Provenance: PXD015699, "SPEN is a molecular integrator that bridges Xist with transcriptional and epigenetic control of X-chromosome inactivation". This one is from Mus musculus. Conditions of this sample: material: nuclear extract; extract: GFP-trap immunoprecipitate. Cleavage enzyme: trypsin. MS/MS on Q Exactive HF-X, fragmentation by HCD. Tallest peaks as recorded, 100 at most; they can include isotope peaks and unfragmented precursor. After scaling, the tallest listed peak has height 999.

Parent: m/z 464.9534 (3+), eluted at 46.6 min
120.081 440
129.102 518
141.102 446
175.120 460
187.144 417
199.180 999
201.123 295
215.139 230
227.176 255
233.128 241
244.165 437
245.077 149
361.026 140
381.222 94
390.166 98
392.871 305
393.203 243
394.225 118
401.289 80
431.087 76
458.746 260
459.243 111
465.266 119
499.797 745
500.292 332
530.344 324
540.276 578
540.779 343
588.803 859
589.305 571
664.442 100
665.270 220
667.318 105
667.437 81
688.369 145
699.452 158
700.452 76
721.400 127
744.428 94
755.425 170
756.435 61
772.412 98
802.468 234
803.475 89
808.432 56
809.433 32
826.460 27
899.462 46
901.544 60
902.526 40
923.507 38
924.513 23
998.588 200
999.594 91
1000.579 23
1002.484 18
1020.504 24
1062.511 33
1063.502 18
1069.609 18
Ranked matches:
  LLPAPVSKETLPK | confident
Molecular formula: C65H113N15O18
Theoretical neutral mass: 1391.8388 Da
Precursor error: -0.3 ppm
Intensity explained: 28%
Bonds covered: 4 of 12
Organism: Mus musculus
Precursor neutral mass: 1391.838 Da
Order not fixed by the main ion series: P3-A4, P5-V6, S7-L11, P12-K13
Annotation:
244.165	y2
802.468	y7
998.588	y9
499.797	y9++
227.176	b2
129.102	y1-H2O
199.180	a2
803.475	y7 iso1
999.594	y9 iso1